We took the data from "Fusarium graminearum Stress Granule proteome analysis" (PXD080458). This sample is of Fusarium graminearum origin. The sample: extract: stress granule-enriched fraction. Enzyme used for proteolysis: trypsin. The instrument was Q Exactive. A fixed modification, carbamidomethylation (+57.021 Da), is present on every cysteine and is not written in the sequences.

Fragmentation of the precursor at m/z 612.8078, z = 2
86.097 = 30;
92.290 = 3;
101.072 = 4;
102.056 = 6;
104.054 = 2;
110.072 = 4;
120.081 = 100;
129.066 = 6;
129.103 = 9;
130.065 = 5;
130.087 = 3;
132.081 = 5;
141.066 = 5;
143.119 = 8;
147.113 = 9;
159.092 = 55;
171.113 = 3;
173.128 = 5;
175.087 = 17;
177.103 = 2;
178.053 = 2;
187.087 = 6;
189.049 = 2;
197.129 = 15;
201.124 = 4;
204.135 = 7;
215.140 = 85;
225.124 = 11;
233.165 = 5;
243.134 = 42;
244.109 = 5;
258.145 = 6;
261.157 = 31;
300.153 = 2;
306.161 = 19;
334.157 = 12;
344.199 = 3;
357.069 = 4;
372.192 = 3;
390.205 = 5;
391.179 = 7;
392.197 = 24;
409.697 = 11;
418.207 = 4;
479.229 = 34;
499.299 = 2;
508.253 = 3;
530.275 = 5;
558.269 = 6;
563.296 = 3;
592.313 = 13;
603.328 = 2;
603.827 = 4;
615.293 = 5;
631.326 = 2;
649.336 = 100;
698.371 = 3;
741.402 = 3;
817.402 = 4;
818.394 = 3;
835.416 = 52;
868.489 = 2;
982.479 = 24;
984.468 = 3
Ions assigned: y1 = 147.113 | y2 = 204.135 | y3 = 261.157 | y4 = 392.197 | y5 = 479.229 | y6 = 592.313 | y7 = 649.336 | y8 = 835.416 | y8(2+) = 418.207 | y9 = 982.479 | b2 = 243.134 | b3 = 390.205 | y1-18 = 129.103 | y1-17 = 130.087 | y7-18 = 631.326 | y8-18 = 817.402 | y8-17 = 818.394 | y8-17(2+) = 409.697 | b2-18 = 225.124 | b3-18 = 372.192 | b4-18 = 558.269 | b5-18 = 615.293 | a1 = 102.056 | a2 = 215.140 | int. GL-28 = 143.119 | int. GL = 171.113 | int. LS-28 = 173.128 | int. LS = 201.124 | int. WG = 244.109 | int. GLS = 258.145 | int. FW-28 = 306.161 | int. FW = 334.157 | int. FWG = 391.179 | imm(L/I) = 86.097 | imm(M) = 104.054 | imm(F) = 120.081 | imm(W) = 159.092
Peptide candidates:
  ELFWGLSMGGK - 99%
PTMs: none
Molecular formula: C57H85N13O15S
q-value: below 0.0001
Neutral mass: 1223.601 Da